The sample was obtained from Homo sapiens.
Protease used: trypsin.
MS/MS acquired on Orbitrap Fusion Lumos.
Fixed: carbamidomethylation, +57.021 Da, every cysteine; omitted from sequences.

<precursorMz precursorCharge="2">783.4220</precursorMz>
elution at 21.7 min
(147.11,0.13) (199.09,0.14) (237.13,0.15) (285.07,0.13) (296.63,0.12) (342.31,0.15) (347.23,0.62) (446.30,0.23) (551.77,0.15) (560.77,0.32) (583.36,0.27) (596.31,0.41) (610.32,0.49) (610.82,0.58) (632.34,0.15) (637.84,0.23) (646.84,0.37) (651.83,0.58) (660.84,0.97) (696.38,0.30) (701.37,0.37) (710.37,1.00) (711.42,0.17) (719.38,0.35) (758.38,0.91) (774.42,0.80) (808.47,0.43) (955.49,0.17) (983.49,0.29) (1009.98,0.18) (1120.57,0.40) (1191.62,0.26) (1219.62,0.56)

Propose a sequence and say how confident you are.
AREESGKPGAHVTVK (prob. 0.99)

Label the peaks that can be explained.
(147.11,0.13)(y1) (199.09,0.14)(?) (237.13,0.15)(int. HV) (285.07,0.13)(?) (296.63,0.12)(?) (342.31,0.15)(?) (347.23,0.62)(y3) (446.30,0.23)(y4) (551.77,0.15)(b11-H2O^2) (560.77,0.32)(b11^2) (583.36,0.27)(y5) (596.31,0.41)(?) (610.32,0.49)(b12^2) (610.82,0.58)(b12^2 isotope) (632.34,0.15)(?) (637.84,0.23)(?) (646.84,0.37)(?) (651.83,0.58)(b13-H2O^2) (660.84,0.97)(b13^2) (696.38,0.30)(?) (701.37,0.37)(b14-H2O^2) (710.37,1.00)(b14^2) (711.42,0.17)(y7) (719.38,0.35)(?) (758.38,0.91)(b7) (774.42,0.80)(p-H2O^2) (808.47,0.43)(y8) (955.49,0.17)(?) (983.49,0.29)(b10) (1009.98,0.18)(?) (1120.57,0.40)(b11) (1191.62,0.26)(a12) (1219.62,0.56)(b12)

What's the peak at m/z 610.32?
m/z 610.32 is b12^2: the first 12 residues (AREESGKPGAHV), charge 2+.

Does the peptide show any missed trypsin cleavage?
Yes: after R2 (1 in all).

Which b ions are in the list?
b7, b10, b11, b12, b13 and b14.

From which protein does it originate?
Heterogeneous nuclear ribonucleoproteins A2/B1 (HNRNPA2B1, P22626), residues 98 to 112.